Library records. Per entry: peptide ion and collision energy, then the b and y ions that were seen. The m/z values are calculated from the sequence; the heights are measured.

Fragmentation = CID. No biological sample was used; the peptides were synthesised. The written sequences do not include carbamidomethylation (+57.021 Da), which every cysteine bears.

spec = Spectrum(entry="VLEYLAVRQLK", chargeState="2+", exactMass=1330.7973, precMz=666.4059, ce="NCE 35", peakList={213.16: (17, "b2"), 260.20: (5, "y2"), 342.20: (19, "b3"), 357.73: (3, "y6²⁺"), 388.26: (11, "y3"), 414.28: (6, "y7²⁺"), 472.78: (5, "b8²⁺"), 495.81: (42, "y8²⁺"), 505.27: (17, "b4"), 536.81: (10, "b9²⁺"), 544.36: (50, "y4"), 560.33: (76, "y9²⁺"), 593.35: (4, "b10²⁺"), 616.87: (50, "y10²⁺"), 618.35: (12, "b5"), 643.42: (46, "y5"), 689.39: (12, "b6"), 714.46: (100, "y6"), 788.46: (4, "b7"), 827.55: (57, "y7"), 944.56: (21, "b8"), 990.61: (40, "y8"), 1072.61: (24, "b9"), 1119.65: (34, "y9"), 1185.70: (37, "b10")})

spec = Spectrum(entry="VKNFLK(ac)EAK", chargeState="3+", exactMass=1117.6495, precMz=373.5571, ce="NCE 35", peakList={147.11: (3, "y1"), 218.15: (15, "y2"), 228.17: (4, "b2"), 245.14: (1, "b4²⁺"), 259.15: (10, "y4²⁺"), 301.69: (27, "b5²⁺"), 315.69: (7, "y5²⁺"), 342.21: (2, "b3"), 347.19: (17, "y3"), 386.74: (6, "b6²⁺"), 389.23: (3, "y6²⁺"), 446.25: (12, "y7²⁺"), 451.26: (10, "b7²⁺"), 486.78: (3, "b8²⁺"), 489.28: (10, "b4"), 510.30: (77, "y8²⁺"), 517.30: (100, "y4"), 602.37: (6, "b5"), 630.38: (5, "y5"), 772.47: (1, "b6")})

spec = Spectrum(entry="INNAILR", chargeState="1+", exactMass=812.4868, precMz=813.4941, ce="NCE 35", peakList={228.13: (2, "b2"), 288.20: (8, "y2"), 342.18: (17, "b3"), 401.29: (11, "y3"), 413.21: (100, "b4"), 472.32: (22, "y4"), 526.30: (63, "b5"), 586.37: (30, "y5"), 639.38: (14, "b6"), 700.41: (9, "y6")})

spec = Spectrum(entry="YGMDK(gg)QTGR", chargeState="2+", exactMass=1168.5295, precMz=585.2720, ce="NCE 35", peakList={175.12: (2, "y1"), 221.09: (15, "b2"), 232.14: (27, "y2"), 333.19: (54, "y3"), 352.13: (18, "b3"), 409.71: (10, "y6²⁺"), 419.18: (1, "b6²⁺"), 461.25: (79, "y4"), 467.16: (72, "b4"), 475.23: (98, "y7²⁺"), 503.74: (72, "y8²⁺"), 703.38: (100, "y5"), 709.30: (35, "b5"), 818.41: (71, "y6"), 837.36: (26, "b6"), 938.40: (24, "b7"), 949.45: (17, "y7"), 995.43: (12, "b8"), 1006.47: (11, "y8")})

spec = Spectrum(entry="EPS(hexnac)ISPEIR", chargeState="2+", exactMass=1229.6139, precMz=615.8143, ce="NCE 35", peakList={288.20: (8, "y2"), 514.30: (100, "y4"), 551.29: (1, "y8²⁺"), 601.33: (62, "y5"), 714.41: (3, "y6"), 943.43: (4, "b7")})

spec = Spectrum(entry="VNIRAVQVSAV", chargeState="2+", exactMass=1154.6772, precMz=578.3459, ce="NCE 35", peakList={189.12: (8, "y2"), 276.16: (20, "y3"), 277.67: (2, "b5²⁺"), 375.22: (17, "y4"), 391.24: (3, "b7²⁺"), 440.77: (17, "b8²⁺"), 483.30: (5, "b4"), 484.29: (41, "b9²⁺"), 503.28: (25, "y5"), 519.81: (100, "b10²⁺"), 528.81: (98, "y10²⁺"), 554.34: (7, "b5"), 602.35: (2, "y6"), 653.41: (25, "b6"), 781.47: (36, "b7"), 829.49: (3, "y8"), 880.54: (76, "b8"), 942.57: (3, "y9"), 967.57: (32, "b9"), 1038.61: (8, "b10")})